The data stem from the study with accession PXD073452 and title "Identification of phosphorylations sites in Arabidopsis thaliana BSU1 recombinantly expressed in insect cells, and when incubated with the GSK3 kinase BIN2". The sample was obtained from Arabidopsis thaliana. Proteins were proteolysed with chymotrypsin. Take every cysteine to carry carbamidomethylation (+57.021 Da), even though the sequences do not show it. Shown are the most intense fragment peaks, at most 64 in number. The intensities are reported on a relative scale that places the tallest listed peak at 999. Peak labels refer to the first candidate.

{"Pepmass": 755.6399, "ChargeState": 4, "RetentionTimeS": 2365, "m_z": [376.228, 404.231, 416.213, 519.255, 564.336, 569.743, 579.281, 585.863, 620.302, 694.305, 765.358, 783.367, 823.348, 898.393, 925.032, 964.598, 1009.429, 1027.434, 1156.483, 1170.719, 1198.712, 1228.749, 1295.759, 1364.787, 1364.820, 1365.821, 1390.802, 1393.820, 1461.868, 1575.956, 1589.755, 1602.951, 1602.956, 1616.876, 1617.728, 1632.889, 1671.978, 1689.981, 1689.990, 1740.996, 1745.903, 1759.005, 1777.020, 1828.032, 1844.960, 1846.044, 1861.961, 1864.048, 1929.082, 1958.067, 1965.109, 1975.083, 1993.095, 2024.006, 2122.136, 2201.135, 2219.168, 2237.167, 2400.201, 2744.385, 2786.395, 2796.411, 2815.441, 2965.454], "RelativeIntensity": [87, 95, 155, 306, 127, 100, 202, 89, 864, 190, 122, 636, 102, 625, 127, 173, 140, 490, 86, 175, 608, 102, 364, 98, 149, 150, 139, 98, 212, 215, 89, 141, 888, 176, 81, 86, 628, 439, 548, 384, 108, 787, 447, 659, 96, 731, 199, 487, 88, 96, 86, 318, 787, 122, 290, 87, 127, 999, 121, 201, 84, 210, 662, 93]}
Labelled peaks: 404.231 y3, 519.255 y4, 620.302 y5, 783.367 y6, 898.393 y7, 1027.434 y8, 1156.483 y9, 376.228 b3, 964.598 b8, 1198.712 b10, 1295.759 b11, 1602.951 b14, 1689.981 b15, 1777.020 b16, 1864.048 b17, 1993.095 b18, 2122.136 b19, 2237.167 b20, 2400.201 b21, 2744.385 b24, 2815.441 b25, 765.358 y6-H2O, 1009.429 y8-H2O, 569.743 y9-H2O 2+, 1671.978 b15-H2O, 1759.005 b16-H2O, 1846.044 b17-H2O, 1975.083 b18-H2O, 2219.168 b20-H2O, 1170.719 a10, 1965.109 a18, 416.213 internal-TDKA
Ranked matches:
* VIYPKLIHPHPPPISSSEEDYTDKAW - 99%
Formula: C141H207N33O41; Monoisotopic mass: 3018.5127 Da; Bond coverage: 16 of 25; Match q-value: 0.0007; Precursor neutral mass: 3018.530 Da; Specificity: one end was not made by the enzyme